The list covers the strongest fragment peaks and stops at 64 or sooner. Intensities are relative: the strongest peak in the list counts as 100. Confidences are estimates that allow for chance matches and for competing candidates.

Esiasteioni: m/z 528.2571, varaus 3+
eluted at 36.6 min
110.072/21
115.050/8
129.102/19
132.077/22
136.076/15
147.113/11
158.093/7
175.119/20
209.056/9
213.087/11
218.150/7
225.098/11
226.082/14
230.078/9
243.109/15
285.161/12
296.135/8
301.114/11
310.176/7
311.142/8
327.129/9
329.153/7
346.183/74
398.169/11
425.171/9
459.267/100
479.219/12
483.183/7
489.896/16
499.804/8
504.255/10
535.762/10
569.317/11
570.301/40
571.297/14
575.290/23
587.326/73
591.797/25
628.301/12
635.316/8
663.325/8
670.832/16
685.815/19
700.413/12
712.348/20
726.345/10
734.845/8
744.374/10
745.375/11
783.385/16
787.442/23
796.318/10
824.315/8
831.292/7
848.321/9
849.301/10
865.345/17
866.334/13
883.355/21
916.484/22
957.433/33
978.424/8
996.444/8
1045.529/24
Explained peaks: {"y1": 175.119, "y3": 346.183, "y4": 459.267, "y5": 587.326, "y6": 700.413, "y7": 787.442, "y8": 916.484, "y9": 1045.529, "y10^2": 591.797, "y11^2": 635.316, "y12^2": 670.832, "b2": 243.109, "b7": 796.318, "b8": 883.355, "b9": 996.444, "y1-17": 158.093, "y5-17": 570.301, "y13-17^2": 726.345, "b2-18": 225.098, "b2-17": 226.082, "b3-18": 296.135, "b8-18": 865.345, "b8-17": 866.334, "b9-18": 978.424, "internal-SHEE": 483.183, "Imm-H": 110.072}
Peptide call: NQASHEESLQLGNR
Chance of being right: 0.99
Modifications: none | Monoisotopic mass: 1581.7495 Da | Intensity explained: 57% | Taxon: Segatella baroniae | Order not shown by the fragments: N1-Q2, G12-N13

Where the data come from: The biological material was derived from Segatella baroniae B14. Recorded for this sample: strain: B14; material: cells; medium: M2-B. Enzyme: trypsin. Mass spectrometer Q Exactive HF, fragmentation HCD.